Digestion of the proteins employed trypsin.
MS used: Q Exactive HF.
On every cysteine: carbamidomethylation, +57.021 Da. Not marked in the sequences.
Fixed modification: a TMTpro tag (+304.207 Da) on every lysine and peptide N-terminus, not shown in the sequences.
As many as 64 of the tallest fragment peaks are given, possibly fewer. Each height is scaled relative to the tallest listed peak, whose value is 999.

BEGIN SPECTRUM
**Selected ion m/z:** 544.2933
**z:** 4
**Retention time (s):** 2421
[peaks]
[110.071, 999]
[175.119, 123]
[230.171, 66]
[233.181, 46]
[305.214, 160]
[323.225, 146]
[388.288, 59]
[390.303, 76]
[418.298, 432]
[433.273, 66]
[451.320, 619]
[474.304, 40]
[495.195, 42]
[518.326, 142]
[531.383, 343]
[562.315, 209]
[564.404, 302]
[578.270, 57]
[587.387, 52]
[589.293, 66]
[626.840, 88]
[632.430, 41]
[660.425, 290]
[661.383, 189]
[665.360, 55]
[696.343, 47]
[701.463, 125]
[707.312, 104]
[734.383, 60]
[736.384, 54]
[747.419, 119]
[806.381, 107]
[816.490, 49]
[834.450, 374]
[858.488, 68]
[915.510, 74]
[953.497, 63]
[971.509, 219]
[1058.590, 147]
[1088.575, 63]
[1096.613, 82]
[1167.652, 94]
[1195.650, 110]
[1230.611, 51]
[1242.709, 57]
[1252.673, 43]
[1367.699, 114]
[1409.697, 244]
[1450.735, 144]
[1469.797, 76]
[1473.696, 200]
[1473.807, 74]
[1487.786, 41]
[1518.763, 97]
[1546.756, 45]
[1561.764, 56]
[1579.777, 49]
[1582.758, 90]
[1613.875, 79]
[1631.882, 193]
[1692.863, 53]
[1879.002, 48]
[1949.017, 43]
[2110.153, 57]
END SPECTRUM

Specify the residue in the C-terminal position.
K (lysine).

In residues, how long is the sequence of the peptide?
The peptide is 13 residues long.

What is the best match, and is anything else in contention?
LLEM(+15.99)DGHNQDHLK
Assignment confidence: very strong

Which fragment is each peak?
451.32 is y1, 564.40 is y2, 701.46 is y3, 816.49 is y4, 1058.59 is y6, 1195.65 is y7, 1252.67 is y8, 626.84 is y8^2, 1367.70 is y9, 418.30 is b1, 531.38 is b2, 660.43 is b3, 1230.61 is b8, 1473.70 is b10, 1450.74 is y10-CH4SO, 1579.78 is y11-CH4SO, 1692.86 is y12-CH4SO, 858.49 is b5-CH4SO, 915.51 is b6-CH4SO, 1409.70 is b10-CH4SO, 1546.76 is b11-CH4SO, 390.30 is a1, 632.43 is a3, 495.20 is internal HNQD, 110.07 is imm(H), 305.21 is intact tag